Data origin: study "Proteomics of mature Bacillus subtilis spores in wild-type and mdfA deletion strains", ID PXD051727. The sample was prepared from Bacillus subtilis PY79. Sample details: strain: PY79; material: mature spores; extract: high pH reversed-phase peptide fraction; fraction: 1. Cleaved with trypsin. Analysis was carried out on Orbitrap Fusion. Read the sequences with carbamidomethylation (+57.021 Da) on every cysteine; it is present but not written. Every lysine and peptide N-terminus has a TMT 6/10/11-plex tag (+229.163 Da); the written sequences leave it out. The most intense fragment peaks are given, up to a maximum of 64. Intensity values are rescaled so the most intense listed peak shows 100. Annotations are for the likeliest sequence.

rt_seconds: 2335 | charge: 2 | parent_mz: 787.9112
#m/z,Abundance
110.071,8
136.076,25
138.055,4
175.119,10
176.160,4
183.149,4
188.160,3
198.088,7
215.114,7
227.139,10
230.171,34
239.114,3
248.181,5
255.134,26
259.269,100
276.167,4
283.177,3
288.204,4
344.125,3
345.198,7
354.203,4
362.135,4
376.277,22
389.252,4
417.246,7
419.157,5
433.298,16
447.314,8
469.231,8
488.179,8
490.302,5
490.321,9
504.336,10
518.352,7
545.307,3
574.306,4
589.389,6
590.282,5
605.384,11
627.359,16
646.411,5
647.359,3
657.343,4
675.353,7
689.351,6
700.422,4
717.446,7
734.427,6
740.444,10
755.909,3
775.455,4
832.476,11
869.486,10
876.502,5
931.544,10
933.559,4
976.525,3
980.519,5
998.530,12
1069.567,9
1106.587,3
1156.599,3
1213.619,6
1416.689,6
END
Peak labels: 175.119: y1 +R; 288.204: y2 +I; 417.246: y3 +E; 590.282: b3 +ECA; 689.351: b4 +V; 230.171: whole tag
First choice: ECAVVASPDEIR
Match probability: 0.90
Modified residues: only the fixed ones; Precursor mass error: +6.7 ppm; Matched intensity: 11%; Bonds covered: 5 of 11; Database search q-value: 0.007; Taxon: Bacillus subtilis; Measured neutral mass: 1573.808 Da; Stretches of unproven order: E1-A3, V5-D9